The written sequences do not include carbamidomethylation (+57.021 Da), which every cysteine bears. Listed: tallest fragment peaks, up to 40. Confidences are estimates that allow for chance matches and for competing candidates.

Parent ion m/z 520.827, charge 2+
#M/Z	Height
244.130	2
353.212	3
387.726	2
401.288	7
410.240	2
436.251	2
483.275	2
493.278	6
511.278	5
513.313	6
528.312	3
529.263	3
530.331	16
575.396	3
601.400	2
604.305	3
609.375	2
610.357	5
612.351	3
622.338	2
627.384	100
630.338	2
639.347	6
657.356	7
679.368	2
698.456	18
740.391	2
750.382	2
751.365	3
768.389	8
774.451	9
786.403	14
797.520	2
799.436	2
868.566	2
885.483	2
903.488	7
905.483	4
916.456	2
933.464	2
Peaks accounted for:
ion	m/z
b3	244.130
y5	601.400
y6	698.456
y7	797.520
y8	868.566
Interpretation: TAAVPLTVLR (prob. 0.90)
PTMs: none; Theoretical neutral mass: 1039.6390 Da; Intensity explained: 9%; Source protein: Epimerase (BKM63_16825, A0A1J7BPB0); Species: Flavobacterium johnsoniae; Neutral mass: 1039.639 Da; Residues whose order the peaks leave open: T1-A2, L6-R10
Likely co-fragmented peptide: EKLGTQEFPEILR, 3+, precursor 520.62. Ions: y3 401.288, y4 530.331, y5 627.384, b6 657.356, y6 774.451, b7 786.403, y7 903.488, b8 933.464

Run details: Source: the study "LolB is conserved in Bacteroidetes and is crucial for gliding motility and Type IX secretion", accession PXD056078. Biological source: Flavobacterium johnsoniae. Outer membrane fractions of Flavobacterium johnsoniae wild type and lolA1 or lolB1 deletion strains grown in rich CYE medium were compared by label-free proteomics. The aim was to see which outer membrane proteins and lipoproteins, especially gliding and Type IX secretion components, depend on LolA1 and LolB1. Digestion was done with trypsin. Mass spectrometer used: timsTOF Pro.